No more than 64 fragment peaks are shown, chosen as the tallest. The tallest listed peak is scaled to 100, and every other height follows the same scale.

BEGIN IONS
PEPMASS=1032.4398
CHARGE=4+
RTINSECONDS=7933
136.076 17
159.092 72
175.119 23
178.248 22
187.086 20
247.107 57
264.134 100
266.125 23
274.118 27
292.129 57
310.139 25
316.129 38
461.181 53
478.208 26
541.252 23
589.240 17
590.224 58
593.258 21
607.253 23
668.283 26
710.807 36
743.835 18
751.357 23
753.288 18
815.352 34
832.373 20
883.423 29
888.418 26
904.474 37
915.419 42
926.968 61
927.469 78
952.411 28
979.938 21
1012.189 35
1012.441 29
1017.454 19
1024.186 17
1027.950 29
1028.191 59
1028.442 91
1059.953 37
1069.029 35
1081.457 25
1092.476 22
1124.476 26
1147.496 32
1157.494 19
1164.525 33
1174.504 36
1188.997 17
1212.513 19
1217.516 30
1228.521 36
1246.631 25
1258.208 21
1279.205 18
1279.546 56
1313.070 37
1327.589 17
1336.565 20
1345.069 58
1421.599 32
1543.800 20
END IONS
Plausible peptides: {"QYWEYQFQHQPSQEEC(+57.02)EGSSLSAVFEHFAM(+15.99)M(+15.99)QR": 0.99}
Theoretical neutral mass: 4125.7356 Da | Precursor mass error: -1.3 ppm | Backbone bonds with an ion: 16 of 32 | Protein match: Vitronectin (VTN, P04004) | Species: Homo sapiens | Residues the ladder does not order: Q1-Y2, Y5-Q10, P11-Q13, G18-A23, A29-Q32
Peak annotations: 264.134 is a2, 1028.442 is parent-NH3++++ isotope, 159.092 is imm. W, 1028.191 is parent-NH3++++, 590.224 is b4-NH3, 1345.069 is y23++, 292.129 is b2, 1279.546 is y31+++ isotope, 461.181 is b3-NH3, 915.419 is y16++, 316.129 is WE internal, 1059.953 is y18++, 1313.070 is y23-CH4SO++, 1228.521 is y9, 710.807 is b10-H2O++, 815.352 is y6, 1164.525 is y9-CH4SO, 1421.599 is b10-NH3, 1027.950 is y18-CH4SO++, 883.423 is y16-CH4SO++, 952.411 is y7, 274.118 is b2-H2O, 1124.476 is y19++, 888.418 is y7-CH4SO, 668.283 is y5, 478.208 is b3, 1081.457 is y8, 266.125 is QH internal, 751.357 is y6-CH4SO, 607.253 is b4, 541.252 is QFQH internal, 175.119 is y1, 1092.476 is y19-CH4SO++, 979.938 is y17++, 1336.565 is y23-NH3++, 1017.454 is y8-CH4SO, 1279.205 is y31+++, 753.288 is b5-NH3, 1327.589 is y10, 1188.997 is y20++, 136.076 is imm. Y, 589.240 is b4-H2O

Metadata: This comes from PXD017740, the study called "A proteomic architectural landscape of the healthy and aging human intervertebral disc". Sample source (organism): Homo sapiens. Proteolysis: trypsin. Mass spectrometer: Orbitrap Fusion Lumos. Fragmentation method: HCD.